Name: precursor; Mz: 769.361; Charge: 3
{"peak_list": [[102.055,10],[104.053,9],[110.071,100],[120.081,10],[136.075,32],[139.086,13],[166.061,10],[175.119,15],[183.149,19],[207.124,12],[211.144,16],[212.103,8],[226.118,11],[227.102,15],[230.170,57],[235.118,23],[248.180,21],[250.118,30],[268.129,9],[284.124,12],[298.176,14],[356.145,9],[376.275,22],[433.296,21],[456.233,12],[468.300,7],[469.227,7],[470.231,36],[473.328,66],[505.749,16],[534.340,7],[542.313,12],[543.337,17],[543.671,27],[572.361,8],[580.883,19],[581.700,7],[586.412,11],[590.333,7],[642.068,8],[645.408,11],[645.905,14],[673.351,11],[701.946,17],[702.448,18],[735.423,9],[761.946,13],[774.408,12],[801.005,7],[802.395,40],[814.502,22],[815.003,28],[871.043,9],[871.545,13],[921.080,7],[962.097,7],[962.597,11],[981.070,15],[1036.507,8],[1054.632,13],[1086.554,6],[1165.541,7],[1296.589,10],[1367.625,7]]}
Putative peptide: [TMT6plex]-PSQMEHAMETMMLTFHR, probability 99%
Modified residues: a TMT 6/10/11-plex tag on the N-terminus; Monoisotopic mass: 2305.0679 Da; Share of listed intensity explained: 32%; Backbone bonds with an ion: 8 of 16; Protein: Protein S100-A10 (S100a10, P08207); Residues: 2-18; Protein's organism: Mus musculus; Residues the ladder does not order: P1-Q3, T10-H16
Fragment assignments:
m/z 102.055: E immonium
m/z 104.053: M immonium
m/z 110.071: H immonium
m/z 120.081: F immonium
m/z 175.119: y1
m/z 230.170: tag ion
m/z 470.231: b6^2
m/z 505.749: b7^2
m/z 542.313: b3
m/z 673.351: b4
m/z 802.395: b5
m/z 1036.507: y8
m/z 1165.541: y9
m/z 1296.589: y10
m/z 1367.625: y11

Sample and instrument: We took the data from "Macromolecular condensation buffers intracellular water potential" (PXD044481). Material from Mus musculus was analysed. Experimental condition: material: primary lung fibroblasts; tmt channels: control, hypoosmotic, hyperosmotic, low temperature, high temperature (duplicates) mixed in one run. The digesting enzyme was trypsin. Which instrument and fragmentation? Q Exactive and HCD.